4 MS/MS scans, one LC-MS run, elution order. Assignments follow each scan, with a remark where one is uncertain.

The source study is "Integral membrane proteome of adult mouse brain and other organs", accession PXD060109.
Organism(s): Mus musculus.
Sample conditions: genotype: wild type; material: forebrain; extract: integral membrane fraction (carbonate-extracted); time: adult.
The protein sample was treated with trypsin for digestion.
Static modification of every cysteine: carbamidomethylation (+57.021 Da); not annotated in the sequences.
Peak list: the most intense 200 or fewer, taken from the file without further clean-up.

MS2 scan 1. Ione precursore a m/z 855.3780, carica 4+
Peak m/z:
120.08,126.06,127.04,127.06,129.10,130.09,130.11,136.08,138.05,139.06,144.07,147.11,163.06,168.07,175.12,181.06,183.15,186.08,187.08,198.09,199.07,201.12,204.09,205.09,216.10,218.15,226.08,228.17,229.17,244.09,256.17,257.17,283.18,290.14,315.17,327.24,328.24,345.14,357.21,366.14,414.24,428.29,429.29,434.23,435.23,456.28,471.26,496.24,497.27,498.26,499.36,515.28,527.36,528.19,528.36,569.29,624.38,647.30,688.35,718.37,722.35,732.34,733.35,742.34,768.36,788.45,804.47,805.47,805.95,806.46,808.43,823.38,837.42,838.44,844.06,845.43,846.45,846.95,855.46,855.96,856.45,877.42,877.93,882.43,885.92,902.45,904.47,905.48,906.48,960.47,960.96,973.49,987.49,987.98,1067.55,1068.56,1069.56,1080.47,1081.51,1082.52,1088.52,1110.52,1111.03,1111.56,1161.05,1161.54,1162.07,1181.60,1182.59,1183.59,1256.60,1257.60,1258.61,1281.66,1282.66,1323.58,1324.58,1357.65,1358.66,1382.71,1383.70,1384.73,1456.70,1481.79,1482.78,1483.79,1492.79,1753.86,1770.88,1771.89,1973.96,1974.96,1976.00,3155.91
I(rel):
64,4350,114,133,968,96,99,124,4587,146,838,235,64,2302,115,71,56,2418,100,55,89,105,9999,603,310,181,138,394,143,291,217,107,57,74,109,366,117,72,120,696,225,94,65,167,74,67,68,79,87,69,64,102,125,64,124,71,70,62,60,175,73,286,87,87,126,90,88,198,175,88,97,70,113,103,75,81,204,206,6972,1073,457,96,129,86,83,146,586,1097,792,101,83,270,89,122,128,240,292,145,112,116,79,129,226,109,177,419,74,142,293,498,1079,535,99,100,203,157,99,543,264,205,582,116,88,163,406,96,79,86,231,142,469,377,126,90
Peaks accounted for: y1-H2O (129.10), y1-H2O 13C (130.11), immonium Y (136.08), ox HexNAc fragment (138.05), ox HexNAc fragment 13C (139.06), ox HexNAc fragment (144.07), y1 (147.11), ox HexNAc-2H2O (168.07), ox HexNAc-H2O (186.08), ox HexNAc-H2O 13C (187.08), b2 (201.12), ox HexNAc (204.09), ox HexNAc 13C (205.09), y2-H2O (228.17), y2-H2O 13C (229.17), internal-DAG (244.09), b3 (315.17), ox HexHexNAc (366.14), b4 (414.24), b5 (515.28), y5 (732.34), y5 13C (733.35), y7 (902.45), y8 (973.49), y11 (1256.60), y11 13C (1257.60), y12 (1357.65), Y0 (1770.88), Y0 13C (1771.89), Y1 (1973.96), Y1 13C (1974.96)
Possible peptides: {"ISNVTPADAGIYYCVK with an N-glycan of about 1648 Da, composition not settled": "90%"}

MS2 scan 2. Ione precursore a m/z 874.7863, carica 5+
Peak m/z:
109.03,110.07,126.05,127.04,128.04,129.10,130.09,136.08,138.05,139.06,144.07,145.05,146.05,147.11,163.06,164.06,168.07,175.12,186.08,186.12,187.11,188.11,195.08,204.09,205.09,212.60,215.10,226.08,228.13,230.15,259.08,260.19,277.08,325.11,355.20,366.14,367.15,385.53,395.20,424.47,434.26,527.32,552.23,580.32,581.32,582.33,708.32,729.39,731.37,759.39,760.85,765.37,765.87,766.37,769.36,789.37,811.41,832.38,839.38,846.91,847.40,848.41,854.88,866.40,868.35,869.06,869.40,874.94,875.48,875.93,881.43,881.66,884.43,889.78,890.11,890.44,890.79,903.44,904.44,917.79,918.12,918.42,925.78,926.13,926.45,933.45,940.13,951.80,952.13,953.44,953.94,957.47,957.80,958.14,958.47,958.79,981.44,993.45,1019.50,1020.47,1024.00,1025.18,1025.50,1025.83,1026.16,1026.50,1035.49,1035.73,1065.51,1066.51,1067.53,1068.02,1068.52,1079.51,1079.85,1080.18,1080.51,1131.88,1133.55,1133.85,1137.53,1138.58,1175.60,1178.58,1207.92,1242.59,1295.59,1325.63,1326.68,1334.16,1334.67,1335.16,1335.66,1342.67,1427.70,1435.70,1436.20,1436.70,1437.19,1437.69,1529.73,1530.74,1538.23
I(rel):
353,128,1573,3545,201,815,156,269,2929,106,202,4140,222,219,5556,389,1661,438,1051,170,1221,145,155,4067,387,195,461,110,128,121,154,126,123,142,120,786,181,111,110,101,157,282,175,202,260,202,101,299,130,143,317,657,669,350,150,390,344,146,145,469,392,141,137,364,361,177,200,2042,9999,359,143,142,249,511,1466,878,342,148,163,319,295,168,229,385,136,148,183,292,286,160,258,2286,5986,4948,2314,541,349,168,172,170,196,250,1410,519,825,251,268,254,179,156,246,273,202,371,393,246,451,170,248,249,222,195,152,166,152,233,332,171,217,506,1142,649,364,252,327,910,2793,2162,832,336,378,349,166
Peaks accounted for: immonium H (110.07), y1-H2O (129.10), y1-NH3 (130.09), immonium Y (136.08), ox HexNAc fragment (138.05), ox HexNAc fragment 13C (139.06), ox HexNAc fragment (144.07), y1 (147.11), ox HexNAc-2H2O (168.07), ox HexNAc-H2O (186.08), b2 (186.12), ox HexNAc (204.09), ox HexNAc 13C (205.09), y2 (260.19), ox HexHexNAc (366.14), y13++ (765.37), y13++ 13C (765.87), y13++ 13C2 (766.37), y14++ (846.91), Y0+++ (889.78), Y0+++ 13C (890.11), Y0+++ 13C2 (890.44), y15++ (903.44), Y1+++ (957.47), Y1+++ 13C (957.80), Y1+++ 13C2 (958.14), Y1+++ 13C3 (958.47), y17++ (1024.00), Y2+++ (1025.18), y18++ (1067.53), b10 (1138.58), Y0++ (1334.16), Y0++ 13C (1334.67), Y0++ 13C2 (1335.16), Y0++ 13C3 (1335.66), Y1++ (1435.70), Y1++ 13C (1436.20), Y1++ 13C2 (1436.70), y13 (1529.73), y13 13C (1530.74)
Possible peptides: {"GKAN[Glycan:HexNAc2Hex8]YSLQIYPDESHYFHSVALK": "90%"}
Protein's organism: Mus musculus

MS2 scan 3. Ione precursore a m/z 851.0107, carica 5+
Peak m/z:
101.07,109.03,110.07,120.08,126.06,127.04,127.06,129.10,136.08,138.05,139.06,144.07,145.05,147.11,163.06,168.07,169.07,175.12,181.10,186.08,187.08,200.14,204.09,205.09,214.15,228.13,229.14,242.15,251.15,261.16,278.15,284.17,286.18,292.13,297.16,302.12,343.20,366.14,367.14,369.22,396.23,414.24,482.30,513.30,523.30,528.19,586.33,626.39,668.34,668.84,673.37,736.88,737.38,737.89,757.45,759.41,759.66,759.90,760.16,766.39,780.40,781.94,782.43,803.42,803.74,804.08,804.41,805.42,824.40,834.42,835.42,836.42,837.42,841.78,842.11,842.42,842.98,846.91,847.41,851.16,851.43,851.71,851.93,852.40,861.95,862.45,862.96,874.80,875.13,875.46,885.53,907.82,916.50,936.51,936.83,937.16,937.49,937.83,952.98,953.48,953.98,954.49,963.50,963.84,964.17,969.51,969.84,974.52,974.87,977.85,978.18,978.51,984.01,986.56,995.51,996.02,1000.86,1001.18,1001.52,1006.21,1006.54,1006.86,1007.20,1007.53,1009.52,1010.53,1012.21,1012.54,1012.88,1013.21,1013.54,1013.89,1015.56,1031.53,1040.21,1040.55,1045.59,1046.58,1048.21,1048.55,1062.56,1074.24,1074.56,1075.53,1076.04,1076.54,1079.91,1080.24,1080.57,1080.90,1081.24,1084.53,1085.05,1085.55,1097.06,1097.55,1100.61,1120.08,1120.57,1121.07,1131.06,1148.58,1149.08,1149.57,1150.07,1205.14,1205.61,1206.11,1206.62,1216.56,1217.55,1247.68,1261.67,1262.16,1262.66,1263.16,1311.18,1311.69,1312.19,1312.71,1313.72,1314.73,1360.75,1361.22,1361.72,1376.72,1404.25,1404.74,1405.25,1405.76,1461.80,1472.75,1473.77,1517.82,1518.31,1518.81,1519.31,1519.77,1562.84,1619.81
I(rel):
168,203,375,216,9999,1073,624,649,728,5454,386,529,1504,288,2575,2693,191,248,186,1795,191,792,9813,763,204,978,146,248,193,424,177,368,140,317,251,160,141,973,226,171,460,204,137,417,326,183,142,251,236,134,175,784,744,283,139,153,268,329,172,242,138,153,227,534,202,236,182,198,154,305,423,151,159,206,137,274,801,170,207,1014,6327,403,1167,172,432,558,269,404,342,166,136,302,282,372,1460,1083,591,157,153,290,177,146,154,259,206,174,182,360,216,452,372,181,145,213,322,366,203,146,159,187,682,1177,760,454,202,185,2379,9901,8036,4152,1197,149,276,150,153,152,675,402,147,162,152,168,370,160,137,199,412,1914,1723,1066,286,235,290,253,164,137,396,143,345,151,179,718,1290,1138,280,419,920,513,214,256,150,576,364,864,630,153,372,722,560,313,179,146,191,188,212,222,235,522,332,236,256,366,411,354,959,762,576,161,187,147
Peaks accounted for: immonium H (110.07), immonium F (120.08), y1-H2O (129.10), ox HexNAc fragment (138.05), ox HexNAc fragment 13C (139.06), ox HexNAc fragment (144.07), y1 (147.11), ox HexNAc-2H2O (168.07), ox HexNAc-2H2O 13C (169.07), ox HexNAc-H2O (186.08), ox HexNAc-H2O 13C (187.08), a2 (200.14), ox HexNAc (204.09), ox HexNAc 13C (205.09), b2 (228.13), b2 13C (229.14), internal-LGA (242.15), internal-LH (251.15), y2 (284.17), internal-SVV (286.18), b3-H2O (297.16), ox HexHexNAc (366.14), ox HexHexNAc 13C (367.14), b4-H2O (396.23), b4 (414.24), b5 (513.30), y8++ (523.30), ox Hex2HexNAc (528.19), b6 (626.39), y12++ (736.88), y12++ 13C (737.38), y12++ 13C2 (737.89), y21+++ (803.74), y21+++ 13C (804.08), y21+++ 13C2 (804.41), y13++ (805.42), y14++ (861.95), y14++ 13C (862.45), y14++ 13C2 (862.96), y25+++ (936.51), y16-H2O++ (974.52), b19++ (995.51), b19++ 13C (996.02), Y0+++ (1012.21), y8 (1045.59), Y1+++ (1079.91), y18++ (1084.53), y20++ (1148.58), y10 (1261.67), y23++ (1311.18), y23++ 13C (1311.69), y23++ 13C2 (1312.19), y24++ (1360.75), y25++ (1404.25), y12 (1472.75), y12 13C (1473.77), Y0++ (1517.82), Y0++ 13C (1518.31), Y0++ 13C2 (1518.81), Y0++ 13C3 (1519.31), b15 (1562.84)
Possible peptides: {"N[Glycan:HexNAc2Hex5]LSVVILGASDKDLHPNTDPFKFEIHK": "90%"}
Protein's organism: Mus musculus

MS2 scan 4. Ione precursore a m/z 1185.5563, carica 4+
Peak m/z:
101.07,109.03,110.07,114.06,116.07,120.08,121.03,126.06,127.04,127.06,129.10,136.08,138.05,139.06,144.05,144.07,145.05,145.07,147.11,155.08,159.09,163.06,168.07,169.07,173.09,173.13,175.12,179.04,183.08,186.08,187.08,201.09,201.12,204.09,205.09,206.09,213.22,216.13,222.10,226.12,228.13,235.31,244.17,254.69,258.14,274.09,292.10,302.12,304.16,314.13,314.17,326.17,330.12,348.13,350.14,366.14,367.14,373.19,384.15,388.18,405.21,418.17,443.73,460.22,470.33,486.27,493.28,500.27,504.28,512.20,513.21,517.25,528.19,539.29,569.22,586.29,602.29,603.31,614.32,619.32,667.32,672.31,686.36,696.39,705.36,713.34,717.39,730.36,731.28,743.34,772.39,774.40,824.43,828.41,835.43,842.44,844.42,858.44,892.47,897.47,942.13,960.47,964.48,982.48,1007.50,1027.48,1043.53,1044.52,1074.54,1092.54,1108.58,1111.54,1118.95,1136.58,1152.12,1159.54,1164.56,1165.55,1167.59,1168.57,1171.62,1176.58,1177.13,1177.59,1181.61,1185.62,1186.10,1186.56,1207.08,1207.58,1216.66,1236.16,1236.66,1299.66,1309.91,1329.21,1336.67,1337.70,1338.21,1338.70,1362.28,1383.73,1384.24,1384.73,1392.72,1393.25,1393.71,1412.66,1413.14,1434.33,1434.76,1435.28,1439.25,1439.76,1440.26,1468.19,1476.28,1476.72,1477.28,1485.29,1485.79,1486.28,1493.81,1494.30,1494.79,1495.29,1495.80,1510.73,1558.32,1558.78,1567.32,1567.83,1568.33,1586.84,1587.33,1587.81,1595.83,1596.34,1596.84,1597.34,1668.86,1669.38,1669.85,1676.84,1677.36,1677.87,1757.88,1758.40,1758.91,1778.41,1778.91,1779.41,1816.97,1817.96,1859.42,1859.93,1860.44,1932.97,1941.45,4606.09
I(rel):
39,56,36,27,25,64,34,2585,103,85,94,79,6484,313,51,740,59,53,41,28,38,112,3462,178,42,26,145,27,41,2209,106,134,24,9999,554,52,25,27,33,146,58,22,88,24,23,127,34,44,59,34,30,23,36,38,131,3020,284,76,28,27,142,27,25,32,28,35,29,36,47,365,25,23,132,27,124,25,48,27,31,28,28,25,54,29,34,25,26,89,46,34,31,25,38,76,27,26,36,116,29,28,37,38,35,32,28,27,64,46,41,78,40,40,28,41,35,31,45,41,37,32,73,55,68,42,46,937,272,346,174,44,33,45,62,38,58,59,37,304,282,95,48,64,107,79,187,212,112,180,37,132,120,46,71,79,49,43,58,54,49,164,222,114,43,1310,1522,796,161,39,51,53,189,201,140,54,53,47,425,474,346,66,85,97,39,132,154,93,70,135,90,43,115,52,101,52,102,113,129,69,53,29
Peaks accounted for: nothing assigned
Possible peptides: unassigned